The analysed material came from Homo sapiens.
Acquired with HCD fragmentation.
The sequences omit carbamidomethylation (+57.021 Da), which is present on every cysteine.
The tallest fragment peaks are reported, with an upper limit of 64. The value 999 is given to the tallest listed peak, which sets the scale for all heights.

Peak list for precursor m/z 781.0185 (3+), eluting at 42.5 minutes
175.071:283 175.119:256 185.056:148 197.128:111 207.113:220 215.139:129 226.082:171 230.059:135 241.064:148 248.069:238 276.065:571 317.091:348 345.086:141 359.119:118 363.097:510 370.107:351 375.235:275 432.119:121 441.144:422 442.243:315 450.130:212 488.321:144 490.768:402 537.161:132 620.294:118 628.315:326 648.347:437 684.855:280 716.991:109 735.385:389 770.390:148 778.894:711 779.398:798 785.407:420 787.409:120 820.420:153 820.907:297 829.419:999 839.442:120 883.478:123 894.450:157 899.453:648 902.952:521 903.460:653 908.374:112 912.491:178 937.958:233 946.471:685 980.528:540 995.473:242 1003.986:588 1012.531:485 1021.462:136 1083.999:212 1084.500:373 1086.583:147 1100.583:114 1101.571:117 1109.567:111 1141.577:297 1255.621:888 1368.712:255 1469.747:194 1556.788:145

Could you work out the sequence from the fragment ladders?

Neutral precursor mass: 2340.034 Da, from m/z 781.0185 at charge 3+.

The y ladder begins at 19.018 (water plus a proton) and is read from the C-terminus:
y1 175.119: +156.101 = R
y3 375.235: +200.116 = a mass that would fit L/I + S, or T + V
y4 488.321: +113.086 = L/I
y5 648.347: +160.026 = C(+57.02)
y6 785.407: +137.060 = H
y7 899.453: +114.046 = N
y8 1012.531: +113.078 = L/I
y9 1141.577: +129.046 = E
y10 1255.621: +114.044 = N
y11 1368.712: +113.091 = L/I
y12 1469.747: +101.035 = T
y13 1556.788: +87.041 = S
Interval from the last y ion to the full peptide (MH+): 784.25 = an unresolved gap

b ions in order from the N-terminus, measured from a proton (1.007):
b2 175.071: +174.064 = a mass that would fit S + S
b4 450.130: +275.059 = a mass that would fit C(+57.02) + D
b5 537.161: +87.031 = S

Given the precursor mass, the b ion at 537.161 and the y ion at 1556.788 break bonds that are 248.10 apart: a mass that would fit F + T, or M(+15.99) + T

The steps fix [174.064][275.059]S[248.10]STLNELNHCL[200.116]R, where a mass stands for residues that they leave open. Each L may be isoleucine.

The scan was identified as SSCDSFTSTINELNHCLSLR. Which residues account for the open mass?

174.064: SS, 174.064 by calculation
275.059: C(+57.02)D, 275.058 by calculation
248.10: FT, 248.116 by calculation
200.116: SL, 200.116 by calculation
Calculated mass 2340.047 Da; observed 2340.034 Da.

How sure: good, 90%
Ion assignments: y14²⁺ at 829.419, y10 at 1255.621, y13²⁺ M+1 at 779.398, y13²⁺ at 778.894, y16²⁺ at 946.471, y15²⁺ M+1 at 903.460, y7 at 899.453, y17²⁺ at 1003.986, int CD at 276.065, y15²⁺ at 902.952, int SCD at 363.097, y8 at 1012.531, y5 at 648.347, y6 at 785.407, y12²⁺ at 735.385, y18²⁺ M+1 at 1084.500, b3-H2O at 317.091, y10²⁺ at 628.315, y9 at 1141.577, y14-NH3²⁺ at 820.907, b2 at 175.071, y11²⁺ at 684.855, y3 at 375.235, y1 at 175.119, y11 at 1368.712, y17-NH3²⁺ at 995.473, int SC at 248.069, y16-NH3²⁺ at 937.958, y18²⁺ at 1083.999, b4 at 450.130, y12 at 1469.747, y15-NH3²⁺ at 894.450, y14-H2O²⁺ at 820.420, y13-NH3²⁺ at 770.390, y13 at 1556.788, y4 at 488.321, int SCD-H2O at 345.086, int SC-H2O at 230.059, b5 at 537.161, int TI at 215.139, b4-H2O at 432.119, int TI-H2O at 197.128